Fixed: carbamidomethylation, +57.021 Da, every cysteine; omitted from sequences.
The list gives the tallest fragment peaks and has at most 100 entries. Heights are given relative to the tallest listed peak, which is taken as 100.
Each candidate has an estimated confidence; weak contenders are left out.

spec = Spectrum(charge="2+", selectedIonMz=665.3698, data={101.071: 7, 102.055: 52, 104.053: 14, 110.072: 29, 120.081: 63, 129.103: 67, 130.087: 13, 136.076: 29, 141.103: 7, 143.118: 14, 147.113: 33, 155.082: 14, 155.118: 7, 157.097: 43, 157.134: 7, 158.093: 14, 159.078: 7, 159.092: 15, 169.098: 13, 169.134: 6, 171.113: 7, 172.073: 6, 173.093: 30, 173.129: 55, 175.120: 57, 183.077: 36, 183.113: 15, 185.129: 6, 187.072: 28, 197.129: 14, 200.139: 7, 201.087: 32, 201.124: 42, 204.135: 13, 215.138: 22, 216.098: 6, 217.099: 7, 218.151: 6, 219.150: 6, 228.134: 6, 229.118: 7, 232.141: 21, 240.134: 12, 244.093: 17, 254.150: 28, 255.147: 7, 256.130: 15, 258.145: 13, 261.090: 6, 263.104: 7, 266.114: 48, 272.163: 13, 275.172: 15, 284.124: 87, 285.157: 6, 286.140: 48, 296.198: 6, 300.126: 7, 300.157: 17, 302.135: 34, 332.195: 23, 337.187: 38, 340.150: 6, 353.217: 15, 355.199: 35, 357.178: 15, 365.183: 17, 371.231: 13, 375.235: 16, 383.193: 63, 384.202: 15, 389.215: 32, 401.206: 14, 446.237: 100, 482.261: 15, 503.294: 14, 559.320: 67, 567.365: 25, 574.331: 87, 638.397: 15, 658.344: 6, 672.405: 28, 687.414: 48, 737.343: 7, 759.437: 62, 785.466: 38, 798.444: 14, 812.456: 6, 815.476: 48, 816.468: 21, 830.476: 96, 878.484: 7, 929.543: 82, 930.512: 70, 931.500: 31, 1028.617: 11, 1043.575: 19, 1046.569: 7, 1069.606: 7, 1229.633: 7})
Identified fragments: 102.055: a1, 129.103: y1-H2O, 130.087: y1-NH3, 147.113: y1, 172.073: internal GGG, 173.093: a2, 183.077: b2-H2O, 200.139: y2-H2O, 201.087: b2, 201.124: y2-NH3, 218.151: y2, 228.134: internal LGG, 254.150: internal ATV-H2O, 258.145: y3-NH3, 272.163: internal ATV, 275.172: y3, 284.124: b3-H2O, 285.157: internal LGGG, 302.135: b3, 332.195: y4, 371.231: internal ATVV, 383.193: b4-H2O, 389.215: y5, 401.206: b4, 446.237: y6, 482.261: b5-H2O, 559.320: y7, 658.344: b7, 672.405: y8, 759.437: y9, 830.476: y10, 929.543: y11, 1028.617: y12
Top candidate: EATVVASLLGGGGAK
Posterior probability: 0.99
Mods: none
Calculated monoisotopic mass: 1328.7300 Da
Precursor mass error: -3.7 ppm
Share of listed intensity explained: 45%
Bonds covered: 13 of 14
Protein: Pyrroline-5-carboxylate reductase (pro-1, Q12641)
Position in protein: 311-325
Organism: Neurospora crassa

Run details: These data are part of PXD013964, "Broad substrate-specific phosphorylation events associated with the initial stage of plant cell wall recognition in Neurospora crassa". Source organism: Neurospora crassa. Experimental condition: strain: FGSC 2489; genotype: wild type; medium: Vogel's salts, pre-grown on 2% sucrose; treatment: D-galacturonic acid + L-rhamnose; dose: 1 mM each; time: 2 minute. The proteins were cleaved with trypsin. The instrument used was Q Exactive.